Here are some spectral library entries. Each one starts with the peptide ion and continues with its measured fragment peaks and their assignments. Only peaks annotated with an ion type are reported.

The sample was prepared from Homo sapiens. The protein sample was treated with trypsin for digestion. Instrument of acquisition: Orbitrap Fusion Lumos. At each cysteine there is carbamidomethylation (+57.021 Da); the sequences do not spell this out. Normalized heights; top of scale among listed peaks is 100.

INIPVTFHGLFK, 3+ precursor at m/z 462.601
129.102 9 y1-H2O
130.086 7 y1-NH3
147.112 12 y1
169.133 78 PV-CO internal
197.128 26 PV internal
200.139 60 a2
211.106 20 b2-NH3
228.134 100 b2
280.167 8 PVT-H2O internal
294.181 15 y2
298.173 9 PVT internal
301.177 8 y5^2
425.232 11 y7^2
464.286 17 y4
474.765 8 y8^2
514.283 8 y9-H2O^2
523.295 54 y9^2
601.345 21 y5
748.411 24 y6
849.460 82 y7
948.530 37 y8
1045.573 44 y9
Conf.: near certain, 99%

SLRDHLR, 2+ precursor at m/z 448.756
110.071 9 H immonium
112.086 6 R-NH3 immonium
157.108 5 y1-H2O
158.092 6 y1-NH3
173.128 31 a2
175.118 68 y1
201.123 12 b2
270.647 4 y4^2
271.176 6 y2-NH3
288.201 9 y2
305.159 7 b5^2
340.189 4 y5-NH3^2
357.224 17 b3
361.700 5 b6^2
408.235 11 y3-NH3
425.261 100 y3
439.750 33 prec-H2O^2
472.251 100 b4
522.282 7 y4-H2O
540.288 21 y4
592.287 4 b5-NH3
609.310 24 b5
679.359 18 y5-NH3
694.401 12 a6
722.395 16 b6
Conf.: very likely, 95%